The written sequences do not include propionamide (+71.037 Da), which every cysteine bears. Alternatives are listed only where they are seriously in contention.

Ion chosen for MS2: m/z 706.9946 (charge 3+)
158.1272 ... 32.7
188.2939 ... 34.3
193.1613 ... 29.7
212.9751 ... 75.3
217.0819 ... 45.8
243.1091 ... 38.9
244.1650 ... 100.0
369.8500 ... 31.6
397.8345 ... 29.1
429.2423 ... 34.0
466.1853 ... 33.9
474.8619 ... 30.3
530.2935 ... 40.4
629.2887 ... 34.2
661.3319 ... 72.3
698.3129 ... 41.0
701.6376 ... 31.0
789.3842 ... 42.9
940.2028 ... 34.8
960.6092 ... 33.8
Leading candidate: SELGNQSPSTSNQQMTGQPK
Estimated probability: 0.90
Modifications: none | Formula: C84H139N27O35S | Precursor mass error: -1.3 ppm | Matched intensity: 53% | Backbone bonds with an ion: 7 of 19 | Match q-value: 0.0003 | Order not fixed by the main ion series: S1-E2, L3-Q6, S7-Q13, G17-Q18, P19-K20
Explained peaks:
158.1272 ... 32.7 [unassigned]
188.2939 ... 34.3 [unassigned]
193.1613 ... 29.7 [unassigned]
212.9751 ... 75.3 [unassigned]
217.0819 ... 45.8 [b2]
243.1091 ... 38.9 [int(NQ)]
244.1650 ... 100.0 [y2]
369.8500 ... 31.6 [unassigned]
397.8345 ... 29.1 [unassigned]
429.2423 ... 34.0 [y4]
466.1853 ... 33.9 [unassigned]
474.8619 ... 30.3 [unassigned]
530.2935 ... 40.4 [y5]
629.2887 ... 34.2 [b6]
661.3319 ... 72.3 [y6]
698.3129 ... 41.0 [b7-H2O]
701.6376 ... 31.0 [unassigned]
789.3842 ... 42.9 [y7]
940.2028 ... 34.8 [unassigned]
960.6092 ... 33.8 [unassigned]

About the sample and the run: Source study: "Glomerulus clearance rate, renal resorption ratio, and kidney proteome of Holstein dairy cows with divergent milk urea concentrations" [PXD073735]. The sample material stems from Bos taurus. Sample conditions: strain: German Holstein; material: kidney cortex and medulla; medium: total mixed ration, 15% crude protein. Proteins were proteolysed with trypsin. Measurements were performed with Q Exactive HF as the instrument.